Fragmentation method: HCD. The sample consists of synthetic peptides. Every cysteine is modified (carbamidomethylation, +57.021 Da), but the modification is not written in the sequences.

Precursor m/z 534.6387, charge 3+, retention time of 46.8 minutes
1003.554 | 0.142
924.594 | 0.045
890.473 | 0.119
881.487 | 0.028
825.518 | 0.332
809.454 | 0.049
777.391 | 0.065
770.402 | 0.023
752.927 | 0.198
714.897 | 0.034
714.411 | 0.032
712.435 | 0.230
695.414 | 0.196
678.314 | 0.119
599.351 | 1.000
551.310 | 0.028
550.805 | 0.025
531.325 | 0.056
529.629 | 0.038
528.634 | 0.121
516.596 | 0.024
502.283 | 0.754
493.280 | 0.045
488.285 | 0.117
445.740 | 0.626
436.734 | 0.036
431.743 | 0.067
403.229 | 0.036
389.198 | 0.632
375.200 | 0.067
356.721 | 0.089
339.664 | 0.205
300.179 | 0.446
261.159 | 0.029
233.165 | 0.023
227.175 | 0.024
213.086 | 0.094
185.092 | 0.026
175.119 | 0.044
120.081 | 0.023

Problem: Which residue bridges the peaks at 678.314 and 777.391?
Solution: With a residue mass of 99.068, valine (V) matches the gap of 99.077.

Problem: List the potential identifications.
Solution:
1. PDSLQHVLLPVLDR 99%

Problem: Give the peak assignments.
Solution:
- 599.351: y5
- 502.283: b9(2+)
- 389.198: b7(2+)
- 445.740: b8(2+)
- 300.179: y5(2+)
- 825.518: y7
- 712.435: y6
- 339.664: b6(2+)
- 752.927: y13(2+)
- 695.414: y12(2+)
- 1003.554: b9
- 528.634: precursor-H2O(3+)
- 890.473: b8
- 678.314: b6
- 213.086: b2
- 356.721: y6(2+)
- 777.391: b7
- 531.325: y9(2+)
- 924.594: y8
- 493.280: b9-H2O(2+)
- 175.119: y1
- 403.229: y3
- 436.734: b8-H2O(2+)
- 551.310: b10(2+) 13C
- 185.092: a2
- 550.805: b10(2+)
- 227.175: LL internal

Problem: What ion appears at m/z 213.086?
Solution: The signal at m/z 213.086 is annotated b2: the first 2 residues (PD), charge 1+.

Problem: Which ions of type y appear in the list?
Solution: y1, y3, y5, y6, y7, y8, y9, y12 and y13.

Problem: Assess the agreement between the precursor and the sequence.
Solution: Calculated m/z: 534.6385; error: +0.4 ppm.

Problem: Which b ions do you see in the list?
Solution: b2, b6, b7, b8, b9 and b10.